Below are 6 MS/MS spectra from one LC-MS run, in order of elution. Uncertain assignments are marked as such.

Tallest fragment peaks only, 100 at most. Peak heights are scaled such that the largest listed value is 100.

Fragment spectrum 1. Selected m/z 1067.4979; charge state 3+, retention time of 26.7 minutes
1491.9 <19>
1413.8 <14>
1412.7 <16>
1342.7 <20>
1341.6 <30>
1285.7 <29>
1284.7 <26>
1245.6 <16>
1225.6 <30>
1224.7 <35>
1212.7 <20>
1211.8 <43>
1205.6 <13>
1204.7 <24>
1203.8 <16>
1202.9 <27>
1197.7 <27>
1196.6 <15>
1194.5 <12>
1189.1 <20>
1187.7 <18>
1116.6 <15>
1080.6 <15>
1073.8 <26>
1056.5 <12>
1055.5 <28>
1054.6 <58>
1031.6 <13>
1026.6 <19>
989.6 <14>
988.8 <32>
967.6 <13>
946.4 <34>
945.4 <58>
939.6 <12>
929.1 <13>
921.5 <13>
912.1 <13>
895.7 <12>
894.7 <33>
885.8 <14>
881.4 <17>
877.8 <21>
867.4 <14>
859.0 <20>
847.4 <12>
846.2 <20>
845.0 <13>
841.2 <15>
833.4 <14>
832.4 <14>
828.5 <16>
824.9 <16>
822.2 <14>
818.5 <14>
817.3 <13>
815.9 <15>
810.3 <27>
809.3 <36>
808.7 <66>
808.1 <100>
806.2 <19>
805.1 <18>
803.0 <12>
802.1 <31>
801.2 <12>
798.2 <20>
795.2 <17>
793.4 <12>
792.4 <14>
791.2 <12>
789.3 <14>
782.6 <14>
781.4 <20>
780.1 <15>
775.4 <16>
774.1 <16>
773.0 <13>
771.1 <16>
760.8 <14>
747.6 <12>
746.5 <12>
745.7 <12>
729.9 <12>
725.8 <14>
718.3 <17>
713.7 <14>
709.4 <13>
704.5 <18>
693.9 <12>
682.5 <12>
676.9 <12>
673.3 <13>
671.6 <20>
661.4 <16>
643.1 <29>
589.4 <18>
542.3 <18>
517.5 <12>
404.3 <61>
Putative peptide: no reliable match

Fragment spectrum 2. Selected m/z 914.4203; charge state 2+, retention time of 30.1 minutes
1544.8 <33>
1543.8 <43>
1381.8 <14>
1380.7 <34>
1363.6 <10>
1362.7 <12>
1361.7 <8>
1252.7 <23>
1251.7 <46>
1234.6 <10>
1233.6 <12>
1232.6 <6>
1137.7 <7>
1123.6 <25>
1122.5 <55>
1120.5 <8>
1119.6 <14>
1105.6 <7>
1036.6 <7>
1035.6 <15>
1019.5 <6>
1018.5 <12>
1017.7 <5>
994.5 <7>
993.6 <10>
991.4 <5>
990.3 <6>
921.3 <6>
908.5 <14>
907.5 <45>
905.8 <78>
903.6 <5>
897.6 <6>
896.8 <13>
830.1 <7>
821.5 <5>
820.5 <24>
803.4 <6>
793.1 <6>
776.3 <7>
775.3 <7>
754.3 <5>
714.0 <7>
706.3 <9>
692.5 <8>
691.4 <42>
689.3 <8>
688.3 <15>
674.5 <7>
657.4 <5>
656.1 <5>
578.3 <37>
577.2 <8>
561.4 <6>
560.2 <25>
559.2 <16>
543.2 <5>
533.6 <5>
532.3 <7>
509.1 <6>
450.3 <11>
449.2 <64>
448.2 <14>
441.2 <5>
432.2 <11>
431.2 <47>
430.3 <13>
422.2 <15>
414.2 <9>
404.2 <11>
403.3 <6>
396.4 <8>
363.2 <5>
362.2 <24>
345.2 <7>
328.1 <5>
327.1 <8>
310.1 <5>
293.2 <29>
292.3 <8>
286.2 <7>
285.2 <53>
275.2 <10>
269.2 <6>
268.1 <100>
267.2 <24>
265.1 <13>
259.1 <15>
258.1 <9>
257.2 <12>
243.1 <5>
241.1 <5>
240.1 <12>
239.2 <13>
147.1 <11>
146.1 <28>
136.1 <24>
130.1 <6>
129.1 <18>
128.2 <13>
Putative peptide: QK[Formyl]YEESQSELESSQK
P(correct): 90%
Alternative assignments: none
Elemental formula: C75H118N20O33
Backbone bonds with an ion: 13 of 14
Peaks accounted for:
  147.1 y1
  275.2 y2
  362.2 y3
  449.2 y4
  578.3 y5
  691.4 y6
  820.5 y7
  907.5 y8
  1035.6 y9
  1122.5 y10
  1251.7 y11
  1380.7 y12
  1543.8 y13
  285.2 b2
  448.2 b3
  577.2 b4
  706.3 b5
  921.3 b7
  129.1 y1-H2O
  345.2 y3-NH3
  674.5 y6-NH3
  803.4 y7-NH3
  1017.7 y9-H2O
  1018.5 y9-NH3
  1105.6 y10-NH3
  267.2 b2-H2O
  268.1 b2-NH3
  430.3 b3-H2O
  559.2 b4-H2O
  560.2 b4-NH3
  688.3 b5-H2O
  775.3 b6-H2O
  903.6 b7-H2O
  1232.6 b10-H2O
  1361.7 b11-H2O
  257.2 a2 or y2-H2O
  431.2 b3-NH3 or y4-H2O
  1233.6 b10-NH3 or y11-H2O
  1362.7 b11-NH3 or y12-H2O
  905.8 precursor-H2O²⁺
  136.1 imm(Y)
  363.2 y3 13C
  450.3 y4 13C
  692.5 y6 13C
  821.5 y7 13C
  908.5 y8 13C
  1019.5 y9-NH3 13C
  1036.6 y9 13C
  1123.6 y10 13C
  1252.7 y11 13C
  1381.8 y12 13C
  1544.8 y13 13C

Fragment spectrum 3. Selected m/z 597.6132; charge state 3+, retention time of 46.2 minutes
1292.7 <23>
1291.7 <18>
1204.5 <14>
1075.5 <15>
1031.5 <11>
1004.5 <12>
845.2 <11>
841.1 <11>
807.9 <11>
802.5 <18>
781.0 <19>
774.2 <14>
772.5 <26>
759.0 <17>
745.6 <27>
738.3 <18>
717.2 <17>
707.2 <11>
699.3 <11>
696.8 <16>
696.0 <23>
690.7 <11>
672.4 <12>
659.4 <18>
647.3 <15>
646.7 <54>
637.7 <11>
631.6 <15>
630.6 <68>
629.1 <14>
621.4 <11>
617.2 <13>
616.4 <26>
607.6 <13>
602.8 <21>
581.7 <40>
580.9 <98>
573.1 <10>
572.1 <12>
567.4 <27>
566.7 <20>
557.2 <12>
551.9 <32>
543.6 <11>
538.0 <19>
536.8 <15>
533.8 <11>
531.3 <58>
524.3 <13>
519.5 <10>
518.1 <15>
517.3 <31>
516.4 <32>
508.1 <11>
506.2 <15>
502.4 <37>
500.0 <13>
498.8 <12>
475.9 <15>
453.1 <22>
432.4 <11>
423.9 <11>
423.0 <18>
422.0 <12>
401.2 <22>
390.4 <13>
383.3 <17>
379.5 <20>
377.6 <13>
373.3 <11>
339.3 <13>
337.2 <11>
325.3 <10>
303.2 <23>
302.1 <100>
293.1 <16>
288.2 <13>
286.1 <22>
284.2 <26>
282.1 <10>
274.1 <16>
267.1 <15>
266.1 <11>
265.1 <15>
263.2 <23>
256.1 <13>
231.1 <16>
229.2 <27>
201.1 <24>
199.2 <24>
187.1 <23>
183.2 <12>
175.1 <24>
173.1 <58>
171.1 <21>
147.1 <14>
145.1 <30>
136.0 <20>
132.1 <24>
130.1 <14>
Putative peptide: unidentified

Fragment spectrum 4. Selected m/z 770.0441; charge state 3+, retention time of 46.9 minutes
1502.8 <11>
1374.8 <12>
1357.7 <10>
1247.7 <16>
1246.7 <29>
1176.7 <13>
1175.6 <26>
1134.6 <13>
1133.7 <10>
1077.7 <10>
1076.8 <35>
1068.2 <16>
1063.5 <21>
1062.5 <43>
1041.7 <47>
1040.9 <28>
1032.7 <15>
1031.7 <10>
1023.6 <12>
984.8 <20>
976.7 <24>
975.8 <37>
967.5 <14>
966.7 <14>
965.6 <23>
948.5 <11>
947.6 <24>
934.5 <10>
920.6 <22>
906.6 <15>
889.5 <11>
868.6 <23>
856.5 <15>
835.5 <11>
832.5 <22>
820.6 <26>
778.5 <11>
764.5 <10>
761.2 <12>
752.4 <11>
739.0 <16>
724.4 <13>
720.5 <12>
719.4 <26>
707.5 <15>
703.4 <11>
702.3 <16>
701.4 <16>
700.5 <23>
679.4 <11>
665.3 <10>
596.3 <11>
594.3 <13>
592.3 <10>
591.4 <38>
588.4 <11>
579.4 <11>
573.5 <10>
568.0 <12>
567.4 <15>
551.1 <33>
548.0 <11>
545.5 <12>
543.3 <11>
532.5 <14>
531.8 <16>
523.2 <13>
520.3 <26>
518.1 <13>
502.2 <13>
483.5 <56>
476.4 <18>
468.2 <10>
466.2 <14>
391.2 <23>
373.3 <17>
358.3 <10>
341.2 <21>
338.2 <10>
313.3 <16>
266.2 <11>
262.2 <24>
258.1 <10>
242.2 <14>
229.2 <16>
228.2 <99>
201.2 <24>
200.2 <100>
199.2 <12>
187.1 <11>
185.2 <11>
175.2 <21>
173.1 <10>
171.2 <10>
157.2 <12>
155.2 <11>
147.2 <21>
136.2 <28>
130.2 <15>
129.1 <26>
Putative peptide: K[Formyl]ALQEAHQQALDDLQAEEDK
P(correct): 90%
Alternative assignments: none
Elemental formula: C96H154N28O38
Backbone bonds with an ion: 17 of 19
Peaks accounted for:
  147.2 y1
  262.2 y2
  391.2 y3
  520.3 y4
  591.4 y5
  719.4 y6
  832.5 y7
  947.6 y8
  1062.5 y9
  1175.6 y10
  588.4 y10²⁺
  1374.8 y12
  1502.8 y13
  820.6 y14²⁺
  920.6 y16²⁺
  984.8 y17²⁺
  1076.8 y19²⁺
  228.2 b2
  341.2 b3
  171.2 b3²⁺
  934.5 b8
  1133.7 b10
  567.4 b10²⁺
  739.0 b13²⁺
  373.3 y3-H2O
  502.2 y4-H2O
  1357.7 y12-NH3
  200.2 a2
  313.3 a3
  778.5 a7
  906.6 a8
  129.1 a1 or y1-H2O
  531.8 y9²⁺ or b9²⁺
  1246.7 y11 or b11
  592.3 y5 13C
  720.5 y6 13C
  948.5 y8 13C
  1063.5 y9 13C
  1176.7 y10 13C

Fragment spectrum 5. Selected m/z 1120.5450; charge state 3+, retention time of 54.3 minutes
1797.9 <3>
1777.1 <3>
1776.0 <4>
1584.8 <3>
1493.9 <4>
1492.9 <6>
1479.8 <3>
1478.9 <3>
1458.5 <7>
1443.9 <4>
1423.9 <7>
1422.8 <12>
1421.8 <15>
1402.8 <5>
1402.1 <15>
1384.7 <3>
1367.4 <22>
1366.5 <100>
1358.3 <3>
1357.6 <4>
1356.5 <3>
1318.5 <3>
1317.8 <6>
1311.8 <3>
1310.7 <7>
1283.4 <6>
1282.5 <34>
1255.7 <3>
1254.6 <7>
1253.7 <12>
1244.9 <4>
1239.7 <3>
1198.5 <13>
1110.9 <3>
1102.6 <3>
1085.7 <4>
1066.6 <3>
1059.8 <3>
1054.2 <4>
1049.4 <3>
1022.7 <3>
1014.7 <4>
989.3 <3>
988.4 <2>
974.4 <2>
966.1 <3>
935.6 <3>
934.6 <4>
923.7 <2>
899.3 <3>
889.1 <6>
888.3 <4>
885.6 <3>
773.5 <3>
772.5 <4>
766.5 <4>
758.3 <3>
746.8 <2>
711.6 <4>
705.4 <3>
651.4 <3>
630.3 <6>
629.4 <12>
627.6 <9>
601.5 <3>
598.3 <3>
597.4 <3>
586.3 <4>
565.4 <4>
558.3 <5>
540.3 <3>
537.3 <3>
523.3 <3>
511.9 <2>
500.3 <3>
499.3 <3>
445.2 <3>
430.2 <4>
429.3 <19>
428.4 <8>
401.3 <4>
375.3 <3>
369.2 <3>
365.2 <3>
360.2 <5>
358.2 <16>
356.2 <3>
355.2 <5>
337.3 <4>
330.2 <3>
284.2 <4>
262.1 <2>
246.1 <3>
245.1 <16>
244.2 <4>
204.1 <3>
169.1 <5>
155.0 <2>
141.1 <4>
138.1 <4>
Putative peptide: AEPM[Oxidation]LAPAPAPAEATGAPGEAPAPAAELGESAPSPK, carrying a sodium ion in place of a proton (+21.982 Da) at an undetermined site
P(correct): 60%
Alternative assignments: AEP[Oxidation]MLAPAPAPAEATGAPGEAPAPAAELGESAPSPK and a sodium ion in place of a proton (+21.982 Da), position not fixed by the fragments, 25%
Peaks accounted for (top candidate):
  244.2 y2
  428.4 y4
  499.3 y5
  586.3 y6
  358.2 y7²⁺
  772.5 y8
  885.6 y9
  1014.7 y10
  1085.7 y11
  1253.7 y13
  627.6 y13²⁺
  1421.8 y15
  1492.9 y16
  1797.9 y19
  1198.5 y26²⁺
  1282.5 y28²⁺
  1317.8 y29²⁺
  1366.5 y30²⁺
  1402.1 y31²⁺
  445.2 b4
  558.3 b5
  629.4 b6
  934.6 b20²⁺
  1054.2 b23²⁺
  1102.6 b24²⁺
  540.3 b5-H2O
  630.3 b6 13C
  773.5 y8 13C
  1254.6 y13 13C
  1422.8 y15 13C
  1493.9 y16 13C

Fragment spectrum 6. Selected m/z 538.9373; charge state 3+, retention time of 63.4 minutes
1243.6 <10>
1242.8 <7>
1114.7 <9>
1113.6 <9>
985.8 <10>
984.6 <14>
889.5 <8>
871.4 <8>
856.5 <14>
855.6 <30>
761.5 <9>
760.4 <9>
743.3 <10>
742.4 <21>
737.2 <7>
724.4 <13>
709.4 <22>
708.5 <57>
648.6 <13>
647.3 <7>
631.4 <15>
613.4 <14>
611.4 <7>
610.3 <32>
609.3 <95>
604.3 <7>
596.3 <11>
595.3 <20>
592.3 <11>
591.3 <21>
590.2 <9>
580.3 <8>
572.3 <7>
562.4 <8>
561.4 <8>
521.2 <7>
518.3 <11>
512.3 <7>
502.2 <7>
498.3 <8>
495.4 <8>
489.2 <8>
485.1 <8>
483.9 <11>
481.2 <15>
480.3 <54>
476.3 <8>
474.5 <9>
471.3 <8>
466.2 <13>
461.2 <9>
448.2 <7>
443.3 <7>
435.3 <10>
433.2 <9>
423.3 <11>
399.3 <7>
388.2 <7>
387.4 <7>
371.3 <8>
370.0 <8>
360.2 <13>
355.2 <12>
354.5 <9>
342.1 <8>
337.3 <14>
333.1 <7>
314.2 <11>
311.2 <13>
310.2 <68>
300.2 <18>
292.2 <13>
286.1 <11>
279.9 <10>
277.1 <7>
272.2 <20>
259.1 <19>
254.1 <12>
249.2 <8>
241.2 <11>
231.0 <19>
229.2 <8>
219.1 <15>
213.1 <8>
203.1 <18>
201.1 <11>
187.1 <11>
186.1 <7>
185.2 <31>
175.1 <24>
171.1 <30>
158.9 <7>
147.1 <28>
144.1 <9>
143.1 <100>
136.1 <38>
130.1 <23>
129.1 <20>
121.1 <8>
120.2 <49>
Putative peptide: GLTTEEEFVEGIYK
P(correct): 99%
Alternative assignments: none
Elemental formula: C73H111N15O26
Backbone bonds with an ion: 11 of 13
Peaks accounted for:
  147.1 y1
  310.2 y2
  423.3 y3
  480.3 y4
  609.3 y5
  708.5 y6
  855.6 y7
  984.6 y8
  1113.6 y9
  171.1 b2
  272.2 b3
  502.2 b5
  631.4 b6
  760.4 b7
  130.1 y1-NH3
  292.2 y2-H2O
  591.3 y5-H2O
  254.1 b3-H2O
  742.4 b7-H2O
  889.5 b8-H2O
  143.1 a2
  120.2 imm(F)
  136.1 imm(Y)
  481.2 y4 13C
  610.3 y5 13C
  709.4 y6 13C
  743.3 b7-H2O 13C
  856.5 y7 13C
  985.8 y8 13C

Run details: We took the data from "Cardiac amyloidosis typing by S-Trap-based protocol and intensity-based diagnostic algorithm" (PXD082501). Organism of origin: Homo sapiens. The study proposes an S-Trap-based microproteomics workflow on laser-capture microdissected Congo-red-positive areas of endomyocardial biopsies, with an intensity-based scoring algorithm for amyloid typing. Mass spectrometry typing was compared with immunohistochemistry and clinical data in patients with cardiac amyloidosis and inconclusive immunohistochemistry or atypical phenotype. Sample conditions: material: endomyocardial biopsy, amyloid-rich microdissected area; clinical group: cardiac amyloidosis; extract: S-Trap tryptic digest. Proteolysis was carried out with trypsin. Instrument and fragmentation method: Orbitrap Fusion, HCD. Fragments were measured at unit resolution, so match them within 0.5 m/z.